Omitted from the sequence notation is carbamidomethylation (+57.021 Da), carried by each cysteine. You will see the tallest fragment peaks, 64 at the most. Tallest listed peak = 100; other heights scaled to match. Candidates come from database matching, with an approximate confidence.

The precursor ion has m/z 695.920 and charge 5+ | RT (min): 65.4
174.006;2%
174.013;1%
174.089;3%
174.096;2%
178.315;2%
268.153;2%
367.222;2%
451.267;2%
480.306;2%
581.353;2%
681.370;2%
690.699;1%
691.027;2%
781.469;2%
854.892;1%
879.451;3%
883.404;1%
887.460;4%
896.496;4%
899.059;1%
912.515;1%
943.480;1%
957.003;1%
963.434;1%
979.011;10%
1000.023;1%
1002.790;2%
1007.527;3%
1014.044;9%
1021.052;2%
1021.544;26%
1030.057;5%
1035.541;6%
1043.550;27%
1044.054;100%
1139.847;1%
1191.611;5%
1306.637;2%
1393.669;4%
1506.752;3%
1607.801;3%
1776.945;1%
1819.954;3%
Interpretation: GRRPPDSDVSSEDAEFYDGDHGLKDLESPER
Conf.: tentative, 60%
Next best: none close
Assigned peaks:
- 581.35: c5
- 883.40: c24 3+
- 963.43: c17 2+

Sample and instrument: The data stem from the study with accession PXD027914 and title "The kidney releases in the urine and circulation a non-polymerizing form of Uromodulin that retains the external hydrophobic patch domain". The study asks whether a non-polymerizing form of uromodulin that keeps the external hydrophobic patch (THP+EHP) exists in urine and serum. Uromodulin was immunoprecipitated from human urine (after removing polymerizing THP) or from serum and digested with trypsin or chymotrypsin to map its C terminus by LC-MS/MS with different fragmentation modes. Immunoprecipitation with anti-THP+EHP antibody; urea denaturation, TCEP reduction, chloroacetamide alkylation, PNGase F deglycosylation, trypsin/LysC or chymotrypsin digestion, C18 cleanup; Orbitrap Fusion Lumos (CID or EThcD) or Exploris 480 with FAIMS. The sample: organism: Homo sapiens; method: Orbitrap Fusion Lumos, trypsin digest, EThcD. Digestion of the proteins employed trypsin. Ion dissociation was performed by EThcD.